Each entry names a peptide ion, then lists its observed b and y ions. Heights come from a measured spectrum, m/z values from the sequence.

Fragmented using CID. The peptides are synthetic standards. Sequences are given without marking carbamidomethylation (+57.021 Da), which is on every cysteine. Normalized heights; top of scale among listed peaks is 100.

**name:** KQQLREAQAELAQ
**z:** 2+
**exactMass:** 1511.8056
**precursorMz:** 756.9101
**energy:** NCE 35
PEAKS
218.11 | 1% y2
257.16 | 1% b2
331.20 | 2% y3
385.22 | 2% b3
392.23 | 1% b6^2
427.75 | 1% b7^2
460.24 | 1% y4
491.78 | 2% b8^2
498.30 | 1% b4
508.26 | 1% y9^2
527.29 | 4% b9^2
531.28 | 2% y5
564.80 | 1% y10^2
591.81 | 22% b10^2
628.83 | 5% y11^2
648.36 | 54% b11^2
654.40 | 3% b5
659.34 | 1% y6
683.88 | 100% b12^2
692.86 | 3% y12^2
730.37 | 2% y7
783.45 | 4% b6
854.48 | 8% b7
859.42 | 1% y8
982.54 | 12% b8
1015.52 | 2% y9
1053.58 | 10% b9
1128.60 | 2% y10
1182.62 | 10% b10
1256.66 | 3% y11
1295.71 | 6% b11
1366.74 | 8% b12
1384.72 | 2% y12
//

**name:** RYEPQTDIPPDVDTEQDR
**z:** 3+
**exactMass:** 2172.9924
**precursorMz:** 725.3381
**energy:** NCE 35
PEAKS
274.13 | 1% y4^2
290.15 | 1% y2
320.17 | 1% b2
337.67 | 1% b5^2
388.19 | 1% b6^2
418.20 | 1% y3
431.70 | 1% y7^2
445.70 | 3% b7^2
449.21 | 3% b3
489.21 | 1% y8^2
502.25 | 7% b8^2
546.27 | 1% b4
547.25 | 1% y4
550.77 | 5% b9^2
586.26 | 100% y10^2
599.30 | 1% b10^2
642.81 | 2% y11^2
648.29 | 1% y5
656.81 | 1% b11^2
674.33 | 2% b5
700.32 | 1% y12^2
706.35 | 3% b12^2
750.84 | 1% y13^2
763.32 | 2% y6
775.37 | 1% b6
814.38 | 1% b14^2
814.87 | 1% y14^2
862.39 | 1% y7
863.40 | 2% y15^2
878.90 | 1% b15^2
890.40 | 8% b7
927.92 | 1% y16^2
942.93 | 1% b16^2
977.42 | 1% y8
1000.45 | 1% b17^2
1003.48 | 36% b8
1009.45 | 1% y17^2
1074.47 | 5% y9
1100.54 | 1% b9
1171.52 | 12% y10
1197.59 | 1% b10
1284.61 | 1% y11
1312.62 | 1% b11
1399.63 | 1% y12
//

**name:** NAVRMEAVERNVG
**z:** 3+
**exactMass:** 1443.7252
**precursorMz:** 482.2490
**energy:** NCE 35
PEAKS
175.11 | 1% y2
186.09 | 9% b2
221.13 | 1% b4^2
223.13 | 1% y4^2
285.16 | 4% b3
287.65 | 2% y5^2
289.15 | 1% y3
337.19 | 13% y6^2
351.17 | 5% b6^2
372.70 | 5% y7^2
386.69 | 8% b7^2
436.23 | 26% b8^2
437.22 | 18% y8^2
441.26 | 4% b4
500.75 | 8% b9^2
572.30 | 3% b5
574.29 | 28% y5
578.80 | 4% b10^2
580.80 | 13% y10^2
630.33 | 100% y11^2
635.82 | 36% b11^2
665.85 | 6% y12^2
673.36 | 8% y6
685.35 | 13% b12^2
701.34 | 3% b6
744.40 | 4% y7
772.38 | 11% b7
871.45 | 1% b8
873.44 | 1% y8
//

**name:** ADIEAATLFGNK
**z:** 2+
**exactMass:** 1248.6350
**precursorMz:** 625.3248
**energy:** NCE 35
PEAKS
187.07 | 1% b2
261.16 | 8% y2
300.16 | 15% b3
318.18 | 44% y3
340.19 | 1% y6^2
411.23 | 7% y8^2
429.20 | 34% b4
465.25 | 89% y4
475.75 | 2% y9^2
500.24 | 51% b5
532.29 | 59% y10^2
571.27 | 89% b6
578.33 | 40% y5
589.81 | 2% y11^2
672.32 | 32% b7
679.38 | 91% y6
750.41 | 100% y7
785.40 | 45% b8
821.45 | 94% y8
932.47 | 55% b9
950.49 | 61% y9
989.49 | 12% b10
1063.58 | 8% y10
1103.54 | 12% b11
1178.61 | 1% y11
//

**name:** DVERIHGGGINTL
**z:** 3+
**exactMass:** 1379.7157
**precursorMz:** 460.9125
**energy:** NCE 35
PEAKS
132.10 | 1% y1
215.10 | 5% b2
233.15 | 3% y2
250.63 | 1% b4^2
307.17 | 1% b5^2
344.15 | 1% b3
347.19 | 1% y3
375.70 | 11% b6^2
404.21 | 7% b7^2
432.72 | 10% b8^2
461.23 | 6% b9^2
500.25 | 1% b4
517.77 | 23% b10^2
574.79 | 43% b11^2
583.82 | 1% y11^2
613.33 | 7% b5
625.32 | 100% b12^2
631.34 | 1% y7
633.35 | 1% y12^2
750.39 | 2% b6
768.40 | 1% y8
807.41 | 1% b7
864.43 | 1% b8
881.48 | 1% y9
921.45 | 1% b9
1034.54 | 1% b10
//

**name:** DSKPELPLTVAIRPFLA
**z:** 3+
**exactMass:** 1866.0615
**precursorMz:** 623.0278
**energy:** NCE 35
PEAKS
203.07 | 1% b2
203.14 | 1% y2
279.13 | 1% b5^2
302.18 | 1% y5^2
331.16 | 4% b3
335.67 | 1% b6^2
350.21 | 1% y3
384.20 | 4% b7^2
394.24 | 1% y7^2
428.21 | 1% b4
440.74 | 2% b8^2
443.78 | 5% y8^2
447.26 | 45% y4
491.27 | 7% b9^2
540.80 | 12% b10^2
557.26 | 1% b5
576.32 | 32% b11^2
599.37 | 4% y11^2
603.36 | 17% y5
632.86 | 2% b12^2
670.34 | 9% b6
710.91 | 100% b13^2
716.45 | 41% y6
759.44 | 1% b14^2
767.39 | 1% b7
768.96 | 1% y14^2
787.48 | 39% y7
832.97 | 43% b15^2
833.01 | 43% y15^2
876.52 | 1% y16^2
880.48 | 9% b8
886.55 | 4% y8
889.51 | 48% b16^2
981.53 | 6% b9
987.60 | 3% y9
1080.59 | 1% b10
1100.68 | 1% y10
1151.63 | 1% b11
1197.74 | 1% y11
1264.71 | 1% b12
//